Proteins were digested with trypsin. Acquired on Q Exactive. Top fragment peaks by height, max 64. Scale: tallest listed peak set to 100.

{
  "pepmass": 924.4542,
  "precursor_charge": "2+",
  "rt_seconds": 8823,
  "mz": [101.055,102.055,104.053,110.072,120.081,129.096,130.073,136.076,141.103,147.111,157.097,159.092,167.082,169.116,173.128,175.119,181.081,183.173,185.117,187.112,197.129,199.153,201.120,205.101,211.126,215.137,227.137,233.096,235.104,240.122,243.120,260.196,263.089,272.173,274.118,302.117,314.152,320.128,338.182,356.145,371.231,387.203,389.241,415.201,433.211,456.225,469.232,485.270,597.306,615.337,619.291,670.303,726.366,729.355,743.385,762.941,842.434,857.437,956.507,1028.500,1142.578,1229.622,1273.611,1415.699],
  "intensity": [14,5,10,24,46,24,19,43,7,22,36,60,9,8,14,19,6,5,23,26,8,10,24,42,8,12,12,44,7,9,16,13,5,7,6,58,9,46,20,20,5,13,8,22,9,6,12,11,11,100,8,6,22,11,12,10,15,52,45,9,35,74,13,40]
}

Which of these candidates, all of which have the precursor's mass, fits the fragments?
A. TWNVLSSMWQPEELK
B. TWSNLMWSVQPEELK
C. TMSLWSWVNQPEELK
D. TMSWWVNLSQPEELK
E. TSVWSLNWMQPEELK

It is C, TMSLWSWVNQPEELK. The counts of b and y ions that match are 5 for A, 5 for B, 14 for C, 7 for D and 5 for E.

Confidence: 99%
Fragment assignments: y1 +K at 147.111, y2 +L at 260.196, y3 +E at 389.241, y5 +PE at 615.337, y6 +Q at 743.385, y7 +N at 857.437, y8 +V at 956.507, y9 +W at 1142.578, y10 +S at 1229.622, y11 +W at 1415.699, b2 +TM at 233.096, b3 +S at 320.128, b4 +L at 433.211, b5 +W at 619.291, y3-H2O at 371.231, y6-NH3 at 726.366, b3-H2O at 302.117, b4-H2O at 415.201, a2 at 205.101, WS internal at 274.118, PEE internal at 356.145, SLW internal at 387.203, PEEL internal at 469.232, imm(E) at 102.055, imm(M) at 104.053, imm(W) at 159.092